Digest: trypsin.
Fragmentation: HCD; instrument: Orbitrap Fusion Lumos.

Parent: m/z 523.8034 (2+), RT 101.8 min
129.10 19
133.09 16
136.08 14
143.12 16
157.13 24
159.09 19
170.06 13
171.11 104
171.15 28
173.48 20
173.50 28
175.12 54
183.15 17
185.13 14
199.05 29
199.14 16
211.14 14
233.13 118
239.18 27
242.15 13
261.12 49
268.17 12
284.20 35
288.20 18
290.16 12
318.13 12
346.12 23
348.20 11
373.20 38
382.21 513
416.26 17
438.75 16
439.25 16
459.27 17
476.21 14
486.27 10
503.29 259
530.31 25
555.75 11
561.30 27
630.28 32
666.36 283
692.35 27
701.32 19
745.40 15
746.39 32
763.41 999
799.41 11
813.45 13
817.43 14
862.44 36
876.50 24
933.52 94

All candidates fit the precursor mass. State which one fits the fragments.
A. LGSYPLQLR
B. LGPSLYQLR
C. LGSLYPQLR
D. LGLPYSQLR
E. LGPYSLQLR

Chosen: D (LGLPYSQLR). Compare the matched b and y ions: 7 for A, 8 for B, 7 for C, 12 for D and 8 for E.

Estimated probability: 99%
Assignments: y6 (763.41), y6++ (382.21), y5 (666.36), y4 (503.29), internal-PY-CO (233.13), b2 (171.11), y8 (933.52), y1 (175.12), internal-PY (261.12), y6-H2O++ (373.20), b3 (284.20), y6-NH3 (746.39), y7 (876.50), y2 (288.20), y3 (416.26), internal-LP-CO (183.15), a2 (143.12), y7++ isotope (439.25), y7++ (438.75), y6-H2O (745.40), imm(Y) (136.08), internal-PYSQ (476.21), internal-LP (211.14), internal-QL (242.15), internal-GLP (268.17), y4-NH3 (486.27)